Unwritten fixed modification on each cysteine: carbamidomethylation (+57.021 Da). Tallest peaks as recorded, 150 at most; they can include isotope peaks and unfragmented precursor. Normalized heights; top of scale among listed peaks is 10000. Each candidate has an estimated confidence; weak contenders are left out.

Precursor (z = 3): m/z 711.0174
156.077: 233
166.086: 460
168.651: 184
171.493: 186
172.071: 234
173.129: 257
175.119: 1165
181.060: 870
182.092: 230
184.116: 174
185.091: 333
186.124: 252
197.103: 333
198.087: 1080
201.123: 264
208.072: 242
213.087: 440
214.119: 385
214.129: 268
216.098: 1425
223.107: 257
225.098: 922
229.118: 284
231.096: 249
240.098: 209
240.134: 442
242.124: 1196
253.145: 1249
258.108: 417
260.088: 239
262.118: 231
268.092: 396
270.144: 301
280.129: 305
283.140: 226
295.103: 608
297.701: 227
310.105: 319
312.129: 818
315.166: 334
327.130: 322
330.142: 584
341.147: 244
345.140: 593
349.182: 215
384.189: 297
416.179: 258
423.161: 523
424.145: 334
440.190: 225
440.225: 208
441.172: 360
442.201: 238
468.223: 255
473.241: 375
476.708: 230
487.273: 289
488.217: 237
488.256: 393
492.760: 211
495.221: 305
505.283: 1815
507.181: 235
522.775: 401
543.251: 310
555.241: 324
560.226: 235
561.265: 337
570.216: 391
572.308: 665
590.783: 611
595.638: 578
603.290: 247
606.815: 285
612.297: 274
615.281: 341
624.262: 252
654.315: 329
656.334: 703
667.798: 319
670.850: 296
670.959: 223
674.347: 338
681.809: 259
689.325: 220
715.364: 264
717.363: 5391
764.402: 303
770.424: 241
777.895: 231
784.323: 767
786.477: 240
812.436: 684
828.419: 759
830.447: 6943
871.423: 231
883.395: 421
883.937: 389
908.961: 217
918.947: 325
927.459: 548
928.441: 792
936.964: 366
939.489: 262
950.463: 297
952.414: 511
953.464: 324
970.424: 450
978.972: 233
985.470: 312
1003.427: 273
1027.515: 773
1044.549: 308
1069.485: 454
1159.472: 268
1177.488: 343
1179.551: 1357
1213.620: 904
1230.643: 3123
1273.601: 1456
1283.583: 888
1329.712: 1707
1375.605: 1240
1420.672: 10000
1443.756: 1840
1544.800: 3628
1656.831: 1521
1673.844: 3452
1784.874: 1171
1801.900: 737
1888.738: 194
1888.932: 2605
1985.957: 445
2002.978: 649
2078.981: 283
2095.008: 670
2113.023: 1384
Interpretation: QNSQETNVSVVDIPDSSRR
Estimated probability: 99%
Molecular formula: C85H143N29O35; Calculated monoisotopic mass: 2130.0301 Da; Precursor error: +0.1 ppm; Bonds covered: 15 of 18; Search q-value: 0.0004; Source protein: Large ribosomal subunit protein uL3m (mrps-18C, P49404); Organism: Caenorhabditis elegans; Neutral mass: 2130.030 Da; Stretches of unproven order: P14-D15, S16-R18
Annotation: 830.447 (y7); 717.363 (y6); 1544.800 (y14); 1673.844 (y15); 1230.643 (y11); 1888.932 (y17); 1443.756 (y13); 505.283 (y4); 1329.712 (y12); 1656.831 (y15-NH3); 216.098 (int(SQ)); 253.145 (y4++); 1784.874 (y16-NH3); 175.119 (y1); 198.087 (int(SQ-H2O)); 225.098 (b2-H2O); 1213.620 (y11-NH3); 1283.583 (b12-H2O); 312.129 (b3-H2O); 928.441 (y8-NH3); 1027.515 (y9-NH3); 784.323 (b7-H2O); 828.419 (y15-H2O++); 1801.900 (y16); 812.436 (y7-H2O); 572.308 (y10++); 2002.978 (y18); 345.140 (int(SQE)); 330.142 (b3); 927.459 (y8-H2O); 1069.485 (b10-H2O); 970.424 (b9-H2O); 1985.957 (y18-NH3); 213.087 (int(PD)); 883.395 (b8-H2O); 258.108 (int(QE)); 522.775 (y9++); 488.256 (y4-NH3); 570.216 (b5-NH3); 214.119 (int(NV)); 473.241 (y8++); 441.172 (b4-NH3); 315.166 (int(TNV)); 185.091 (int(PD-CO)); 327.130 (int(SQE-H2O)); 543.251 (int(PDSSR)); 1044.549 (y9); 487.273 (y4-H2O); 606.815 (y11-H2O++); 229.118 (int(DI)); 201.123 (int(DI-CO)); 186.124 (int(NV-CO)); 231.096 (int(ET)); 603.290 (y5-NH3); 978.972 (b18++); 440.190 (b4-H2O); 240.098 (int(QE-H2O))

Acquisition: The sample analysed here came from Caenorhabditis elegans. Sample conditions: strain: syp-4::ha(ie29); gfp::cosa-1(meIs8); genotype: HA-tagged SYP-4, GFP-tagged COSA-1; material: meiotic nuclei from germline; time: young adult (48 hours after L1); medium: peptone-enriched nematode growth medium with E. coli OP50; treatment: bait: anti-HA antibody (SYP-4::HA); extract: anti-HA immunoprecipitation, in-gel digestion. Proteins were subjected to digestion with chymotrypsin.